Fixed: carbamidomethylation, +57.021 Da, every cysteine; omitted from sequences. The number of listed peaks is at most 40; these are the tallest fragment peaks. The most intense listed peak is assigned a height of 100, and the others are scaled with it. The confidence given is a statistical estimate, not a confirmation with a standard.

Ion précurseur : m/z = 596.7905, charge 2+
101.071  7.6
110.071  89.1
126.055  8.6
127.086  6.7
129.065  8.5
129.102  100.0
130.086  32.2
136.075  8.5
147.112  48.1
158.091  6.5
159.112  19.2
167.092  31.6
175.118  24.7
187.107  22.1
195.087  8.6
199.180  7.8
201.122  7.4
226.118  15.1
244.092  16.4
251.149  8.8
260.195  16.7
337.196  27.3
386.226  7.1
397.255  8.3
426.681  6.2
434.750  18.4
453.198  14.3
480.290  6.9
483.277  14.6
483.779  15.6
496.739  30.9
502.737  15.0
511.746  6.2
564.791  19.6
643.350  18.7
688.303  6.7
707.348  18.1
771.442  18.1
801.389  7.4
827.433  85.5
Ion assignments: y1-H2O (129.102); imm(H) (110.071); y1 (147.112); y1-NH3 (130.086); parent-CH4SO^2+ (564.791); y5-CH4SO (643.350); y5 (707.348); y2 (260.195); b3 (244.092); imm(Y) (136.075); b2 (129.065); y3 (397.255); a2 (101.071); y4-CH4SO (480.290)
Proposed peptide: AGDNKYM[Oxidation]HLK
Certainty: very high
Formula: C51H81N15O16S
Precursor error: -3.5 ppm
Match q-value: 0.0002
Protein: Cystatin-A (CSTA, P01040)
Location: 59-68
Order taken from the database: A1-G2, N4-K5, Y6-M7

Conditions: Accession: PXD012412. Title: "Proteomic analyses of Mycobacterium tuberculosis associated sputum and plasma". Species in the dataset: Mycobacterium tuberculosis and Homo sapiens. Sample conditions: extract: FASP tryptic digest. Digest: trypsin. Peptides were fragmented with HCD and the spectra were recorded on Q Exactive.